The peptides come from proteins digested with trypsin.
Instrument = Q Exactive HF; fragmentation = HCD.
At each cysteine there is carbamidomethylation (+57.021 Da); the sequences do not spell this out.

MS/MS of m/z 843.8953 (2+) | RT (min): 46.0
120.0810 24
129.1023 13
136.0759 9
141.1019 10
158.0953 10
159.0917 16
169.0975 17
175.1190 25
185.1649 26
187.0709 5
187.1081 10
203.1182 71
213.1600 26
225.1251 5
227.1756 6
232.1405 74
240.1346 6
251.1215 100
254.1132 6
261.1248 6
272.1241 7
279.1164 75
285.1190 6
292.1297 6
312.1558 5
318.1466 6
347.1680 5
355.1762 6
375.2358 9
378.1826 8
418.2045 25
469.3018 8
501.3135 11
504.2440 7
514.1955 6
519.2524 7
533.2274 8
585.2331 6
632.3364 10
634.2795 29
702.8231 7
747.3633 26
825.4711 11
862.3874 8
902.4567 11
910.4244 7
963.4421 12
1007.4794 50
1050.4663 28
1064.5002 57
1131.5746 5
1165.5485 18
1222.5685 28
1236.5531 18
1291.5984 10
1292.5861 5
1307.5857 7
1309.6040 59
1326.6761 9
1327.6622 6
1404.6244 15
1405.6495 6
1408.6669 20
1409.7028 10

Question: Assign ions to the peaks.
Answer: [(175.1190, "y1 +R"), (232.1405, "y2 +G"), (347.1680, "y3 +D"), (418.2045, "y4 +A"), (533.2274, "y5 +D"), (634.2795, "y6 +T"), (747.3633, "y7 +L"), (910.4244, "y8 +Y"), (1007.4794, "y9 +P"), (504.2440, "y9 2+"), (1064.5002, "y10 +G"), (1165.5485, "y11 +T"), (1222.5685, "y12 +G"), (1309.6040, "y13 +S"), (1408.6669, "y14 +V"), (279.1164, "b2 +FM"), (378.1826, "b3 +V"), (1291.5984, "y13-H2O"), (1292.5861, "y13-NH3"), (251.1215, "a2"), (169.0975, "int. VS-H2O"), (187.0709, "int. DA"), (187.1081, "int. VS"), (261.1248, "int. PY"), (318.1466, "int. MVS"), (120.0810, "imm F"), (136.0759, "imm Y")]

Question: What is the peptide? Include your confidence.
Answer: FMVSGTGPYLTDADGR
How sure: 99%
Other candidates: n/a
Another precursor seems to contribute: VLAPAWSTDDISAEGR, 2+, precursor 844.42. Ions: b2 213.1600, y5 519.2524, y6 632.3364, y8 862.3874, y9 963.4421, y10 1050.4663, y11 1236.5531, y12 1307.5857